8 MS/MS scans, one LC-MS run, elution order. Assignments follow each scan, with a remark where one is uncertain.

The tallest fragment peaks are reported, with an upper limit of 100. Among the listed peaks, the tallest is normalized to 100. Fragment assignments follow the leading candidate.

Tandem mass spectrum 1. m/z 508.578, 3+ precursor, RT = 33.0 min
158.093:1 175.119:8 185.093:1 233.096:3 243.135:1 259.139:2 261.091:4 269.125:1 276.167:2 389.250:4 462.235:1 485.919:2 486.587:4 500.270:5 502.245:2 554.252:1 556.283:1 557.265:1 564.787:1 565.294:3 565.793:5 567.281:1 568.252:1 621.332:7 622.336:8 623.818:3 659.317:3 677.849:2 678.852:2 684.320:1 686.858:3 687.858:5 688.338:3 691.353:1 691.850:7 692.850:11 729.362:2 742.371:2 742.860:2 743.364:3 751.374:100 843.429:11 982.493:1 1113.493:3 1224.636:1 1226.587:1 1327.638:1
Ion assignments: y(1) +R (175.119), y(2) +T (276.167), y(3) +I (389.250), y(8) (843.429), y(9)^2 +R (500.270), y(10)^2 +E (564.787), y(11)^2 +L (621.332), y(1)-17 (158.093), y(2)-17 (259.139), y(10)-17^2 (556.283), y(11)-17 (1224.636), y(12)-17^2 (688.338)
Best match: MELERPGGNEITR with a sodium ion in place of a proton (+21.982 Da); the site is not settled [90%]

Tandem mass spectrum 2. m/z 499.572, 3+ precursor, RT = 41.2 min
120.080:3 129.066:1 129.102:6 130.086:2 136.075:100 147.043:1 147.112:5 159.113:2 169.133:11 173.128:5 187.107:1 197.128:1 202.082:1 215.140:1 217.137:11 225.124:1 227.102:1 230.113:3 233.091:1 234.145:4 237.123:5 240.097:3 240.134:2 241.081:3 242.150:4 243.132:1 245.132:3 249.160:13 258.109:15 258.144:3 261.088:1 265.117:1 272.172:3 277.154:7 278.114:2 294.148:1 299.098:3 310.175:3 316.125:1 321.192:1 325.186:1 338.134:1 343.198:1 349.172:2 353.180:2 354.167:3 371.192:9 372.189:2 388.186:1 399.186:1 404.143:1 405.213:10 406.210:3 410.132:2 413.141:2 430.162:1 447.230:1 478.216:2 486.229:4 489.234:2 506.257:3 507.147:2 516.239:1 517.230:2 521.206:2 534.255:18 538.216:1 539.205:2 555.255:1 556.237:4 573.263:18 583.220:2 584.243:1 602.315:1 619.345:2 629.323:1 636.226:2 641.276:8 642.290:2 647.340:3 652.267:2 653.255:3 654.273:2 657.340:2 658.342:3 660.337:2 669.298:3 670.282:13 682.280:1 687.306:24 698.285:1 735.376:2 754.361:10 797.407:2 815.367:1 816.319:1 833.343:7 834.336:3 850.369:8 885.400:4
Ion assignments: y(1) +K (147.112), y(2) +Q[Ammonia-loss] (258.144), y(3) +N (372.189), y(4) +N (486.229), y(5) +S (573.263), y(6) +N (687.306), y(7) +Y (850.369), b(2) +YL (277.154), b(3) +Q (405.213), b(4) +E (534.255), b(5) +I (647.340), y(1)-18 (129.102), y(1)-17 (130.086), y(2)-18 (240.134), y(5)-18 (555.255), y(5)-17 (556.237), y(6)-18 (669.298), y(6)-17 (670.282), y(7)-17 (833.343), b(3)-17 (388.186), b(4)-17 (517.230), b(5)-18 (629.323), a(2) (249.160), a(4) (506.257), a(5) (619.345), internal-NS (202.082), internal-EI-28 (215.140), internal-EI-18 (225.124), internal-QE-28 (230.113), internal-QE-18 (240.097), internal-LQ (242.150), internal-EI (243.132), internal-QE (258.109), internal-YN (278.114), internal-NSN (316.125), internal-LQE-18 (353.180), internal-LQE (371.192), Y immonium (136.075)
Best match: YLQEIYNSNNQ[Ammonia-loss]K [50%]; or YLQEIYNSNN[Ammonia-loss]QK [15%]; or YLQEIYNSN[Ammonia-loss]NQK [10%]
The fragments leave the site open.

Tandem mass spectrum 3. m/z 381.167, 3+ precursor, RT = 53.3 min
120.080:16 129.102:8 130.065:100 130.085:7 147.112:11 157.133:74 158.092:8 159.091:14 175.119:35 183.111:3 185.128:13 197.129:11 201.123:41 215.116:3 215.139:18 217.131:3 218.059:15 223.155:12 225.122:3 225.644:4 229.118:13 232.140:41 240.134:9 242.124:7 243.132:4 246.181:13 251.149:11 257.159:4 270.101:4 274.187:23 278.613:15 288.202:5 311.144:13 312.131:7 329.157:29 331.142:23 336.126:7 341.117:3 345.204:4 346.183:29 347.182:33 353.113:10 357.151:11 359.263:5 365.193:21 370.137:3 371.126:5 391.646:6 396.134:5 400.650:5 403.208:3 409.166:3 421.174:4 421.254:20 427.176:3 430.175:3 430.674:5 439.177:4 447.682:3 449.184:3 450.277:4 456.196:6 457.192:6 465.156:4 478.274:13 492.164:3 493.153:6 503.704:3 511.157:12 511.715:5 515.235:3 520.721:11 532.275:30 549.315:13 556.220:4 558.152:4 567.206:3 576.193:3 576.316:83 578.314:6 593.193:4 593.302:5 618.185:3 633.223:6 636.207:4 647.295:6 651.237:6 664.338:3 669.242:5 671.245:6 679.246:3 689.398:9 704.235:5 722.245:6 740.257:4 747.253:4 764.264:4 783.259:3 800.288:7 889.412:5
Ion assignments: nothing assigned
Best match: unknown

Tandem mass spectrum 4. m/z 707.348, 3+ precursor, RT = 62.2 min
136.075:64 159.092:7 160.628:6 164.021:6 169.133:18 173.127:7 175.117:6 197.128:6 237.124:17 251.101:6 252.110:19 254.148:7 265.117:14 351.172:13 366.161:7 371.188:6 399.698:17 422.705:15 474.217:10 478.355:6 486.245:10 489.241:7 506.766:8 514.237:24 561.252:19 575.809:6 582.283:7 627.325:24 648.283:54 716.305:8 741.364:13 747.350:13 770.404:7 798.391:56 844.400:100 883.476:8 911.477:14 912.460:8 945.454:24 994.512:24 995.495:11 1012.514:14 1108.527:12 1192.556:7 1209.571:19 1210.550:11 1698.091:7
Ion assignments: y(4) (474.217), y(5) +S (561.252), y(6) +S (648.283), y(7) +V (747.350), y(8) +P (844.400), y(8)^2 (422.705), y(9) +T (945.454), y(10) +Y (1108.527), y(11) +T (1209.571), b(2) +HN (252.110), b(3) +V (351.172), b(4) +Y (514.237), b(5) +I (627.325), b(6) +N (741.364), b(6)^2 (371.188), b(7) +G (798.391), b(7)^2 (399.698), b(8) +I (911.477), b(9) +T (1012.514), b(9)^2 (506.766), y(11)-17 (1192.556), b(9)-18 (994.512), b(9)-17 (995.495), a(4) (486.245), a(8) (883.476), internal-PV-28 (169.133), internal-PV (197.128), internal-TY-28 (237.124), internal-TY (265.117), Y immonium (136.075)
Best match: HNVYINGITYTPVSSTN[Ammonia-loss]EK [70%]

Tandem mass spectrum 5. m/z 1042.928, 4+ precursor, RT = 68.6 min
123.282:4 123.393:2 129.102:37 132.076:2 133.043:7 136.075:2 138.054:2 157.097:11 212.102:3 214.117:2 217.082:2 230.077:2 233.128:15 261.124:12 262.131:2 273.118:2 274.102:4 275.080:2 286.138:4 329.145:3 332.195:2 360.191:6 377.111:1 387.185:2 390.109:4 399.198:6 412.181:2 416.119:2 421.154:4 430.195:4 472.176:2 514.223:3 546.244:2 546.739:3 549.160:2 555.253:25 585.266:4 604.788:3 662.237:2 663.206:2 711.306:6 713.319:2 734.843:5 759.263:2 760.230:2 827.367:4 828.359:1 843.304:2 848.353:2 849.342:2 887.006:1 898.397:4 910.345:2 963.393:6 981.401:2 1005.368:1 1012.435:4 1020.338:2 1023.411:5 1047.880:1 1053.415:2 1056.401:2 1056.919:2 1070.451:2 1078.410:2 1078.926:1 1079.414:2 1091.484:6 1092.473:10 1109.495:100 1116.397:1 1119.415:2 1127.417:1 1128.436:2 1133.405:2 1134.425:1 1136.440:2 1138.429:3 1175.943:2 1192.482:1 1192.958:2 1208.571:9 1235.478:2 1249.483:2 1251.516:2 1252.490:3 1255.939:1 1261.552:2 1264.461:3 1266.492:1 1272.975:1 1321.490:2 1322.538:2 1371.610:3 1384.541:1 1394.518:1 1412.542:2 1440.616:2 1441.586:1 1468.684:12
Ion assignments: y(3) +HDK (399.198), y(4) +D (514.223), y(5) +A (585.266), y(6) +Q (713.319), y(7) +N (827.367), y(8) +A (898.397), y(9) +N (1012.435), y(10) +P (1109.495), y(10)^2 (555.253), y(11) +V (1208.571), y(11)^2 (604.788), y(12) +Y (1371.610), y(13) +P (1468.684), y(13)^2 (734.843), y(25)^2 (1440.616), b(1) +[Carbamyl]-I (157.097), b(2) +G (214.117), b(3) +D (329.145), b(4) +T (430.195), y(10)-18 (1091.484), y(10)-17 (1092.473), y(10)-18^2 (546.244), y(10)-17^2 (546.739), b(4)-18 (412.181), a(1) (129.102), internal-PN (212.102), internal-DT (217.082), internal-DN (230.077), internal-PY-28 (233.128), internal-PY (261.124), internal-GDT (274.102), internal-NC[Carbamidomethyl] (275.080), internal-PYV (360.191), internal-DTC[Carbamidomethyl] (377.111), internal-C[Carbamidomethyl]DN (390.109), internal-C[Carbamidomethyl]PY (421.154), internal-DNNQ (472.176), C(cam) immonium (133.043), Y immonium (136.075)
Best match: [Carbamyl]-IGDTC[Carbamidomethyl]DNNQDIDEDGHQNNLDNC[Carbamidomethyl]PYVPNANQADHDK [35%]

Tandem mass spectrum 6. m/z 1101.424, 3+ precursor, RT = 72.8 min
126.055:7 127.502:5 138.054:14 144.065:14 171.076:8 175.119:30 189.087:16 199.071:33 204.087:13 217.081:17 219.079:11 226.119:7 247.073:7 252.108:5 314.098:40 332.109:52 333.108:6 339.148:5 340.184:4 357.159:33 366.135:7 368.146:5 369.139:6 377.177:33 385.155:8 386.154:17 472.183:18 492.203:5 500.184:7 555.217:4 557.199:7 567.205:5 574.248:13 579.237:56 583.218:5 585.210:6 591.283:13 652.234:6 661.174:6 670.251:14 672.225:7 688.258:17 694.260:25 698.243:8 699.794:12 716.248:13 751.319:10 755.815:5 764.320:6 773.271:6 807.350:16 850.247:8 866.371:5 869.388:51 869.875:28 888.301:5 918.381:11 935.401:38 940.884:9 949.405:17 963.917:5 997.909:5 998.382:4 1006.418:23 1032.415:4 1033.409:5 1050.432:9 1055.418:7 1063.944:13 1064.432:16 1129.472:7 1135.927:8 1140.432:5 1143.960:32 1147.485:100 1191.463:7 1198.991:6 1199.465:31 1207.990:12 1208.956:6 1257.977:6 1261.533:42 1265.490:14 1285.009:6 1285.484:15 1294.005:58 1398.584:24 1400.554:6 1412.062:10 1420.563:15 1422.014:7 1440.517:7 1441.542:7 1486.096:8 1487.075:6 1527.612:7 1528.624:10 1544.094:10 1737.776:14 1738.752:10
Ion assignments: y(1) +R (175.119), y(3) +SD (377.177), y(4) +D (492.203), y(5) +S (579.237), y(6) +D (694.260), y(7) +L (807.350), y(8) +Q (935.401), y(9) +D (1050.432), y(10) +P (1147.485), y(10)^2 (574.248), y(11) +N (1261.533), y(12) +H (1398.584), y(12)^2 (699.794), y(13) +E (1527.612), y(13)^2 (764.320), y(15) +PL (1737.776), y(15)^2 (869.388), y(16)^2 +C[Carbamidomethyl] (949.405), y(17)^2 +N (1006.418), y(18)^2 +D (1063.944), y(19)^2 +C[Carbamidomethyl] (1143.960), y(20)^2 +Q (1207.990), y(21)^2 +D (1265.490), y(22)^2 +G (1294.005), y(25)^2 +D[Dehydrated]GV (1420.563), y(26)^2 +M (1486.096), b(2) +DT (217.081), b(3) +D (332.109), b(7) (716.248), b(8) +G (773.271), b(9) +D (888.301), y(8)-17 (918.381), y(9)-18 (1032.415), y(9)-17 (1033.409), y(10)-18 (1129.472), y(13)-17^2 (755.815), y(16)-17^2 (940.884), y(17)-17^2 (997.909), y(18)-17^2 (1055.418), y(20)-18^2 (1198.991), y(20)-17^2 (1199.465), y(22)-18^2 (1285.009), y(22)-17^2 (1285.484), y(25)-17^2 (1412.062), b(2)-18 (199.071), b(3)-18 (314.098), b(7)-18 (698.243), a(2) (189.087), a(7) (688.258), internal-DM-28 (219.079), internal-DM (247.073), internal-HN (252.108), internal-PLE (340.184), internal-MD[Dehydrated]GV (385.155), y(13) iso1 (1528.624)
Best match: DTDMD[Dehydrated]GVGDQC[Carbamidomethyl]DNC[Carbamidomethyl]PLEHNPDQLDSDSDR [85%]
Matched intensity: 72%; Bond coverage: 23 of 28; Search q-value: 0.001

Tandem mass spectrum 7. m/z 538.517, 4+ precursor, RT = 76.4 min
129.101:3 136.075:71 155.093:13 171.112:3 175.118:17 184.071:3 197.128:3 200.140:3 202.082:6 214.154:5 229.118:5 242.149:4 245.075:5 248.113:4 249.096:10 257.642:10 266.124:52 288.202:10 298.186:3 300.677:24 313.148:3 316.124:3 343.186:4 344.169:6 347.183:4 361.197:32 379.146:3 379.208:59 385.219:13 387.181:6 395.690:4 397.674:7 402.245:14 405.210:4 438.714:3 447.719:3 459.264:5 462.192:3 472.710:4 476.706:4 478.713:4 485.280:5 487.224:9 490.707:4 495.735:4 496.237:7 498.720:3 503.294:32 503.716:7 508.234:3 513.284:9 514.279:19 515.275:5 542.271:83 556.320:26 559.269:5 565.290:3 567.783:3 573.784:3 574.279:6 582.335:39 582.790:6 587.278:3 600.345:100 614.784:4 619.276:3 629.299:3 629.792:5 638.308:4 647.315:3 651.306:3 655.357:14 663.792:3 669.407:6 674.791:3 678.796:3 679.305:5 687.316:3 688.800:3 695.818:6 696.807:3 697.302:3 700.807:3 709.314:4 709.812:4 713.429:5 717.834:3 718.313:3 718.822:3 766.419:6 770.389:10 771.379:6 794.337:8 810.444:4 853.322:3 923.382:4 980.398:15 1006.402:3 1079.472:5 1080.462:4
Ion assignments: y(1) +R (175.118), y(2) +L (288.202), y(3) +N (402.245), y(4) +T (503.294), y(5) +P (600.345), y(5)^2 (300.677), y(6) +I (713.429), b(2) +HQ (266.124), b(3) +L (379.208), b(4) +Y (542.271), b(5) +I (655.357), b(6) +D[Cation:Al] (794.337), b(6)^2 (397.674), b(7) +E (923.382), b(7)^2 (462.192), b(10)^2 +TVN (619.276), y(3)-17 (385.219), y(4)-18 (485.280), y(5)-18 (582.335), y(7)-17 (810.444), b(2)-18 (248.113), b(2)-17 (249.096), b(3)-18 (361.197), b(8)-18^2 (503.716), a(4) (514.279), internal-NS-18 (184.071), internal-NS (202.082), internal-QL-28 (214.154), internal-QL (242.149), internal-PTN (313.148), internal-NSN (316.124), internal-QLY (405.210), Y immonium (136.075)
Best match: HQLYIDETVNSNIPTNLR with an aluminium ion in place of three protons (+23.958 Da); the site is not settled [90%]

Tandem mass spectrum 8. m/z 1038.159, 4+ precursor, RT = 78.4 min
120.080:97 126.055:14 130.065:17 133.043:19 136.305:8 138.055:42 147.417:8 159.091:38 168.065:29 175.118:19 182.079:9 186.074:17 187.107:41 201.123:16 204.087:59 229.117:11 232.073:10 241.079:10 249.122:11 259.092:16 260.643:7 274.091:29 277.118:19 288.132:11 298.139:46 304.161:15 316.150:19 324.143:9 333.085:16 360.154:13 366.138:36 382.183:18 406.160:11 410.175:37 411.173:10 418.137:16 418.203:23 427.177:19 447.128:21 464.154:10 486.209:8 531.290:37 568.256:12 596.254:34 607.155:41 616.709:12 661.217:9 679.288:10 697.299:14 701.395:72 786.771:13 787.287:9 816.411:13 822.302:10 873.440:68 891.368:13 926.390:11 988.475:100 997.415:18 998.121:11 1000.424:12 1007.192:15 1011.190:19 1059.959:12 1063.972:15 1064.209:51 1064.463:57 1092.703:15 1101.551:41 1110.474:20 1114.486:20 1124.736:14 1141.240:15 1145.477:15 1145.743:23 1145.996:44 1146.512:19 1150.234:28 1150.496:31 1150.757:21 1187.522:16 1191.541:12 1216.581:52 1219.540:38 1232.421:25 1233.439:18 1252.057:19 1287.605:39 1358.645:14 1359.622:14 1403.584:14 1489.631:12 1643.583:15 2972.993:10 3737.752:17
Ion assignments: y(1) +R (175.118), y(2) +E (304.161), y(3) +N (418.203), y(4) +L (531.290), y(6) +GI (701.395), y(7) +D (816.411), y(8) +G (873.440), y(9) +D (988.475), y(10) +I (1101.551), y(11) +D (1216.581), y(12) +A (1287.605), y(13) +A (1358.645), y(22)^2 (1145.996), b(2) +[Carbamidomethyl]-C[Carbamidomethyl]D (333.085), b(3) +N (447.128), b(4) +C[Carbamidomethyl] (607.155), b(9) (1232.421), b(9)^2 (616.709), b(12)^2 +PDQ (786.771), b(13) +A (1643.583), b(13)^2 (822.302), internal-DAC[Carbamidomethyl]A (418.137), C(cam) immonium (133.043)
Best match: [Carbamidomethyl]-C[Carbamidomethyl]DNC[Carbamidomethyl]PYNHNPDQADTDNNGEGDAC[Carbamidomethyl]AADIDGDGILNER [55%]; or C[Carbamidomethyl]D[Carbamidomethyl]NC[Carbamidomethyl]PYNHNPDQADTDNNGEGDAC[Carbamidomethyl]AADIDGDGILNER [15%]
The fragments leave the site open.

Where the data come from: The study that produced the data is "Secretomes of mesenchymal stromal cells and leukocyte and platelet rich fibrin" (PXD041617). Organism(s): Homo sapiens. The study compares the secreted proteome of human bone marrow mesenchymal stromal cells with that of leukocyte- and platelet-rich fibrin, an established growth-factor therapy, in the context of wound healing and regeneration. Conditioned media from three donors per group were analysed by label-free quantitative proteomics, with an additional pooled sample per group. Sample conditions: material: L-PRF conditioned medium; extract: conditioned medium, 3 kDa ultrafiltration. The proteins were cleaved with trypsin. Fragmentation was carried out by HCD, with LTQ Orbitrap Elite as the instrument.